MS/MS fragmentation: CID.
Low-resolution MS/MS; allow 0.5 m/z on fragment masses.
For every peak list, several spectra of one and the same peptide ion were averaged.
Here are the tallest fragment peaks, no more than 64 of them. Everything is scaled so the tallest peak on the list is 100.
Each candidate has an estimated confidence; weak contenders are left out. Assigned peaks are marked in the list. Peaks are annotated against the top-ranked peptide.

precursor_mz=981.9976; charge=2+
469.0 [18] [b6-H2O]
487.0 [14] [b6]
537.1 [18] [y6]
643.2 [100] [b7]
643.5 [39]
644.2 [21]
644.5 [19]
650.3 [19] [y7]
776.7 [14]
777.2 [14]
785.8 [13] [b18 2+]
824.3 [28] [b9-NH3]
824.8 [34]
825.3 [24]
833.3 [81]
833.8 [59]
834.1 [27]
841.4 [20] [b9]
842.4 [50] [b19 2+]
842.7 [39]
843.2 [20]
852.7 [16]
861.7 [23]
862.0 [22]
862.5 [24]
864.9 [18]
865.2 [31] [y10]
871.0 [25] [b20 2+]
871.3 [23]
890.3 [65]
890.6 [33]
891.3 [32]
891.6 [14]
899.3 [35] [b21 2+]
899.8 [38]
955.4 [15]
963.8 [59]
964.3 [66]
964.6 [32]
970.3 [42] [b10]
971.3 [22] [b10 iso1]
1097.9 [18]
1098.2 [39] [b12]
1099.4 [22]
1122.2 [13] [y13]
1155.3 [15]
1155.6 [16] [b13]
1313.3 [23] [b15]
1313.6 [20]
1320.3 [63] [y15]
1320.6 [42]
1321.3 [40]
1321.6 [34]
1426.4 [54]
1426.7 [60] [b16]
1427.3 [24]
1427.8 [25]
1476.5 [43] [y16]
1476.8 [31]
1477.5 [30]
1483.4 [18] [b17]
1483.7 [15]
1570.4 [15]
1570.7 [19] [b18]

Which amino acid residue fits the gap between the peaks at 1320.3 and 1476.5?
Observed difference: 156.2. Matching residue: arginine (R). Residue mass: 156.1.

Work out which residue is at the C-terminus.
Phenylalanine (F).

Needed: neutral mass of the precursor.
M = (m/z − 1.00728) × 2 = 1961.981 Da.

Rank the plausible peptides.
AGSATVRPTEGAGGTLGSLGGF
ID confidence: very strong, 99%

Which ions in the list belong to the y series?
y6, y7, y10, y13, y15 and y16.